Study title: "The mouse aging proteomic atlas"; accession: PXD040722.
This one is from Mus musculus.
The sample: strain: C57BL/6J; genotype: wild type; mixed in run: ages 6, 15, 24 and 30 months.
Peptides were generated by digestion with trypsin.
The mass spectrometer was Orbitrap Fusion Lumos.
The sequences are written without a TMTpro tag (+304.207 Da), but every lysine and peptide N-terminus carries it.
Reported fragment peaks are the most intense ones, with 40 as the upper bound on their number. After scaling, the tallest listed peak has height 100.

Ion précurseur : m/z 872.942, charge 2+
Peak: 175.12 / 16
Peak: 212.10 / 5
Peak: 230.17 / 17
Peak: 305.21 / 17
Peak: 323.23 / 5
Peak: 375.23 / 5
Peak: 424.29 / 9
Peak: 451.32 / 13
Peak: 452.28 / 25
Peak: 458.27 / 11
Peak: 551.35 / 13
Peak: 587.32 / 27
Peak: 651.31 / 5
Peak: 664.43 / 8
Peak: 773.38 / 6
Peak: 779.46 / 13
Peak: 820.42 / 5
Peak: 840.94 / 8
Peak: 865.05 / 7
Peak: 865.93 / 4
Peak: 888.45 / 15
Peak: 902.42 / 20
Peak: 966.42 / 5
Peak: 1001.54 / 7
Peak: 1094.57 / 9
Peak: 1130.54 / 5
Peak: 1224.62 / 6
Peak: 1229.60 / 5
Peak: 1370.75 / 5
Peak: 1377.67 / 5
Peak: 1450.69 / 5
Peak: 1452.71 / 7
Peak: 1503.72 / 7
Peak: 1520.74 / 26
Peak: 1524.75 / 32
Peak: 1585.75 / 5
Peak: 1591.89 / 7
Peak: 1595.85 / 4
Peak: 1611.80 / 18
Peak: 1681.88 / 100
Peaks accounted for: 175.12 (y1); 305.21 (whole tag); 375.23 (y3); 424.29 (a1); 452.28 (b1); 458.27 (y4-CH4SO); 551.35 (b2); 587.32 (y5-CH4SO); 651.31 (y5); 664.43 (b3); 773.38 (y7-CH4SO); 779.46 (b4); 840.94 (p-CH4SO²⁺); 902.42 (y8-CH4SO); 966.42 (y8); 1094.57 (b7); 1130.54 (y10-CH4SO); 1229.60 (y11-CH4SO)
Rank 1: FVLDEADEM[Oxidation]LSR [very strong]
Chemical formula: C69[13C]7H122N16[15N]2O26S
Theoretical neutral mass: 1743.8674 Da
Bond coverage: 7 of 11
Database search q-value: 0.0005
Measured neutral mass: 1743.869 Da
Peptide ends: one end was not made by the enzyme
Order taken from the database: E5-D7, E8-M9, L10-S11